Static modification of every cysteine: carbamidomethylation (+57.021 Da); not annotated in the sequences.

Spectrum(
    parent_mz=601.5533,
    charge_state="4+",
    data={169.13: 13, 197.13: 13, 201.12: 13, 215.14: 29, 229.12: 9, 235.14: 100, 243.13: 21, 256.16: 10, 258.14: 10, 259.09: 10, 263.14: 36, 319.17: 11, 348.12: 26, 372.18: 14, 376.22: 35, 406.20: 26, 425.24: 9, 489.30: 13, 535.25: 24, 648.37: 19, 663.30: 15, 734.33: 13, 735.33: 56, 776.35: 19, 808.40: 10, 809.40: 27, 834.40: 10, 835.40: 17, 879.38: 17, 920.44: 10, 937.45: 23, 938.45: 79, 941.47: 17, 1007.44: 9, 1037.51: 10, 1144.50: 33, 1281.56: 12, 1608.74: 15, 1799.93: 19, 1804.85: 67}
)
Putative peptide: LEEVKPVVEVHHQSEQESSGR, probability 99%
Modifications: none
Molecular formula: C101H163N31O37
Error: +0.6 ppm
Explained intensity: 33%
Backbone bonds with an ion: 12 of 20
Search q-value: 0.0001
Precursor neutral mass: 2402.184 Da
Ion assignments: a2 215.14 | b2 243.13 | y3 319.17 | b3 372.18 | y4 406.20 | internal PVVE 425.24 | y5 535.25 | y6 663.30 | y8 879.38 | y9 1007.44 | y10 1144.50 | y11 1281.56 | y14 1608.74 | y16 1804.85

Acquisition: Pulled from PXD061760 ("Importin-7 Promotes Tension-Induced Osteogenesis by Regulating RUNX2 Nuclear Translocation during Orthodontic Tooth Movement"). Species sampled: Rattus norvegicus. Recorded for this sample: material: bone marrow mesenchymal stem cells (lysate); pull-down: IgG control; extract: immunoprecipitate. Proteolysis: trypsin. The spectra were recorded on Q Exactive. These are deconvoluted peaks, so an ion of higher charge, the precursor included, can appear at its 1+ m/z.